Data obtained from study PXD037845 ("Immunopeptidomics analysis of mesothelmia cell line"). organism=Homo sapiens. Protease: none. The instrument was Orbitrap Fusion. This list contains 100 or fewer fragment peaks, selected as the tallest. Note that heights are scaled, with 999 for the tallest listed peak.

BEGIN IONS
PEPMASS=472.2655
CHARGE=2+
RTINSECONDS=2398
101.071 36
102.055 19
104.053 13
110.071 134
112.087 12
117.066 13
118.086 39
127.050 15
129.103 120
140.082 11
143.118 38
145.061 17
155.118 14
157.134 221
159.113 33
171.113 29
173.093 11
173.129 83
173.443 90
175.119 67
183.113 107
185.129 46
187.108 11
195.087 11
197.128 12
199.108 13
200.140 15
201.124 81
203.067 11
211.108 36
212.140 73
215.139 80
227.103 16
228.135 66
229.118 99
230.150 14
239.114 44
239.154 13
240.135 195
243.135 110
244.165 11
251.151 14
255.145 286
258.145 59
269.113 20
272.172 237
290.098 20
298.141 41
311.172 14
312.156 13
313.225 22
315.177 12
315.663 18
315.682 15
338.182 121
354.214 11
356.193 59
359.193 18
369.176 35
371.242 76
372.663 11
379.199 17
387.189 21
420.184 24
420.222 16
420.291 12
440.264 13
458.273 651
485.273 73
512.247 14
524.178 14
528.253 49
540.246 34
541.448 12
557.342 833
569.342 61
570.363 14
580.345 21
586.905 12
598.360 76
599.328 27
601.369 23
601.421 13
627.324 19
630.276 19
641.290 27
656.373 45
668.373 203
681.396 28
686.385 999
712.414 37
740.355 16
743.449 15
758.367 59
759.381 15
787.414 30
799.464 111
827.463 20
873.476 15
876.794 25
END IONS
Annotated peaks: 175.119 is y1+ +R | 272.172 is y2+ +P | 371.242 is y3+ +V | 458.273 is y4+ +S | 557.342 is y5+ +V | 686.385 is y6+ +E | 799.464 is y7+ +I | 145.061 is b2+ +GS | 258.145 is b3+ +I | 387.189 is b4+ +E | 255.145 is y2-NH3+ | 354.214 is y3-NH3+ | 440.264 is y4-H2O+ | 668.373 is y6-H2O+ | 127.050 is b2-H2O+ | 240.135 is b3-H2O+ | 369.176 is b4-H2O+ | 117.066 is a2+ | 230.150 is a3+ | 359.193 is a4+ | 159.113 is int(VS-CO) | 173.129 is int(SI-CO) | 183.113 is int(SI-H2O) | 187.108 is int(VS) | 197.128 is int(VP) | 201.124 is int(SI) | 211.108 is int(EV-H2O) | 215.139 is int(IE-CO) | 229.118 is int(EV) | 243.135 is int(IE) | 102.055 is imm(E) | 112.087 is imm(R-NH3)
Proposed sequence: GSIEVSVPR
Estimated confidence: 0.99
Modified residues: none
Theoretical neutral mass: 942.5134 Da
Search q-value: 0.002
Species: Homo sapiens
Observed mass: 942.516 Da